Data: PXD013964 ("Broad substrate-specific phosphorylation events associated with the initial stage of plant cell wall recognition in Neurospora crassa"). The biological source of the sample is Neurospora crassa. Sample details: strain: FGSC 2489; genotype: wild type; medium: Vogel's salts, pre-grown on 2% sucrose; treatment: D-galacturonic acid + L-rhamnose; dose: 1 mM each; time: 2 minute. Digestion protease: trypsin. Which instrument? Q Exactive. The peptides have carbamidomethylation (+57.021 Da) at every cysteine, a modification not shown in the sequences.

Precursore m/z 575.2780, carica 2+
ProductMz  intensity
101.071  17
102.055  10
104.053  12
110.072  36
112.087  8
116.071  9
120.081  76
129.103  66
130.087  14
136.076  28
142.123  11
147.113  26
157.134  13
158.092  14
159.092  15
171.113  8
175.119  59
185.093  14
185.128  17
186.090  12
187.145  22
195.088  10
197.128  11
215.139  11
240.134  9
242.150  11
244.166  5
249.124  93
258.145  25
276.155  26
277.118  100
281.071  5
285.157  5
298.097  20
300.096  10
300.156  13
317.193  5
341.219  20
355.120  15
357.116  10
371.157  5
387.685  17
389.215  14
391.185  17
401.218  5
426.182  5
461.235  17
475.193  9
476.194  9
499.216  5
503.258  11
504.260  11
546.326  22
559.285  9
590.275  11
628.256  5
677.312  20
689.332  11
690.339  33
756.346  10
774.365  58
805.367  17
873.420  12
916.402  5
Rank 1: FEVPSEGQEK, probability 99%
Explained intensity: 52% | Observed mass: 1148.541 Da
Ion assignments: 277.118 (b_2); 249.124 (a_2); 120.081 (F immonium); 129.103 (y_1-H2O); 774.365 (y_7); 276.155 (y_2); 147.113 (y_1); 258.145 (y_2-H2O); 677.312 (y_6); 101.071 (Q immonium); 461.235 (y_4); 387.685 (y_7^2); 130.087 (y_1-NH3); 185.093 (PS internal); 873.420 (y_8); 197.128 (VP internal); 590.275 (y_5); 756.346 (y_7-H2O); 102.055 (E immonium); 499.216 (PSEGQ internal); 371.157 (PSEG internal); 628.256 (PSEGQE internal)